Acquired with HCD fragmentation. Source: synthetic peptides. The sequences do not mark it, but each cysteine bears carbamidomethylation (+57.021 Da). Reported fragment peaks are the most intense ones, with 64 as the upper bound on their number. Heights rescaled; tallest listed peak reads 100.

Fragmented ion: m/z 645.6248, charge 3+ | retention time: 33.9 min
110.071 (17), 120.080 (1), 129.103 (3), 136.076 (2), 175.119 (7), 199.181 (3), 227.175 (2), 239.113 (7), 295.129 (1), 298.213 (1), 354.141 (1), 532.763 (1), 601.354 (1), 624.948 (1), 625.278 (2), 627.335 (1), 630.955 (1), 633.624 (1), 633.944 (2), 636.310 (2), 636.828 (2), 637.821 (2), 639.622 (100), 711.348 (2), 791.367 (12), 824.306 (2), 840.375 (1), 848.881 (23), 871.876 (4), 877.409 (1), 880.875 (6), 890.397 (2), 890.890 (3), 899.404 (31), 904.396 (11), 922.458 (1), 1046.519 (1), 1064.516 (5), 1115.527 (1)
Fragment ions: 175.119 (y1 +R), 637.821 (y9²⁺), 711.348 (y10²⁺ +F), 791.367 (y11²⁺ +C), 848.881 (y12²⁺ +D), 899.404 (y13²⁺ +T), 239.113 (b2 +HT), 354.141 (b3 +D), 824.306 (b6 +CFY), 880.875 (b13²⁺), 840.375 (y12-NH3²⁺), 890.397 (y13-H2O²⁺), 890.890 (y13-NH3²⁺), 871.876 (b13-H2O²⁺), 639.622 (parent-H2O³⁺), 110.071 (imm(H)), 120.080 (imm(F)), 136.076 (imm(Y))
Possible sequences: {"HTDCFYYNQFIRDR": 0.99}
Formula: C86H119N25O25S; Error: -0.2 ppm; Share of listed intensity explained: 83%; Backbone bonds with an ion: 7 of 13; Order not fixed by the main ion series: Y7-D13